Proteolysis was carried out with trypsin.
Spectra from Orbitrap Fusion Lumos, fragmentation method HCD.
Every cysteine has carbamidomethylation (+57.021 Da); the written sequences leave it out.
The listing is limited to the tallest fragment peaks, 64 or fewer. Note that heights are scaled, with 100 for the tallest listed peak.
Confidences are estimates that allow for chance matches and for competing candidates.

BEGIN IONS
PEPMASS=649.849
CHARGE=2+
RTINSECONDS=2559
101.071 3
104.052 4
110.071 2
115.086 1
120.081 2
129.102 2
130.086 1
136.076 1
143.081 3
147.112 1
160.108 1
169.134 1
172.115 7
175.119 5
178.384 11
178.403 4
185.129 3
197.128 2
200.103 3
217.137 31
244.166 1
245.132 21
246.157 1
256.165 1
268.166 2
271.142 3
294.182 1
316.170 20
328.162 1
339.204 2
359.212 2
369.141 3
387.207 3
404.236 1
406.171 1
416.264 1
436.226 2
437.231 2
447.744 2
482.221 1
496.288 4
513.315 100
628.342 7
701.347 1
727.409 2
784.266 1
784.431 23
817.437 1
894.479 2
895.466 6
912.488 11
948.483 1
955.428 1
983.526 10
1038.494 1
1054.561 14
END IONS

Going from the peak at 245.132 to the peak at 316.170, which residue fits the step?
Observed 71.038, residue mass 71.037, matched to alanine (A).

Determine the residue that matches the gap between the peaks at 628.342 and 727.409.
The spacing of 99.067 matches valine (V), whose residue mass is 99.068.

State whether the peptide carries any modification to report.
Modifications to report: none.

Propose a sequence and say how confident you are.
  MLAAQGVDPGLAR | firm, 99%

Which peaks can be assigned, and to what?
immonium Q = 101.071, immonium M = 104.052, int. AA-CO = 115.086, int. AA = 143.081, y1+ = 175.119, int. LA = 185.129, int. AQ = 200.103, a2+ = 217.137, b2+ = 245.132, y2+ = 246.157, int. LAA = 256.165, int. PGL = 268.166, int. AAQ = 271.142, b3+ = 316.170, int. AAQG = 328.162, int. PGLA = 339.204, a4+ = 359.212, b4+ = 387.207, y4+ = 416.264, y9-H2O++ = 447.744, y5-NH3+ = 496.288, y5+ = 513.315, y6+ = 628.342, y7+ = 727.409, y8+ = 784.431, y9-H2O+ = 894.479, y9-NH3+ = 895.466, y9+ = 912.488, y10+ = 983.526, y11+ = 1054.561

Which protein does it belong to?
Thymidine phosphorylase (TYMP, P19971), residues 346 to 358.

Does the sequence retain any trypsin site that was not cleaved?
Count: 0.